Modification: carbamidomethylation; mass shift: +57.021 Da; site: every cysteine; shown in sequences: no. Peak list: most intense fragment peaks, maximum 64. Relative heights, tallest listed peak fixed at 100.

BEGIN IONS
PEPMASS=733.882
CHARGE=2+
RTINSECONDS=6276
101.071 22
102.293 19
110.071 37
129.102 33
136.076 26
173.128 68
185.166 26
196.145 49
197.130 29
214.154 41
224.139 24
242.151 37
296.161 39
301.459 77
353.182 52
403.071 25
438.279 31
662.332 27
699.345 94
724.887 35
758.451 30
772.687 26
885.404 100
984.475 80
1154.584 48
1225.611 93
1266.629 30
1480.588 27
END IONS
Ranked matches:
#1 QLAGLVADYYTPR - good
PTMs: none
Elemental formula: C67H103N17O20
Explained intensity: 56%
Backbone bonds with an ion: 5 of 12
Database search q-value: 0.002
Order taken from the database: Q1-L2, G4-L5, A7-D8, Y9-R13
Interpreted peaks:
| m/z | ion |
|---|---|
| 885.40 | y_7 |
| 699.35 | y_5 |
| 1225.61 | y_11 |
| 984.48 | y_8 |
| 353.18 | b_4-NH3 |
| 1154.58 | y_10 |
| 214.15 | a_2 |
| 296.16 | b_3-NH3 |
| 242.15 | b_2 |
| 724.89 | precursor-H2O 2+ |
| 136.08 | Y immonium |
| 224.14 | b_2-H2O |
| 101.07 | a_1 |

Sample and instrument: Material from Sus scrofa domesticus was analysed. The digesting enzyme was trypsin. The measurements used Q Exactive HF as the mass spectrometer and HCD for fragmentation.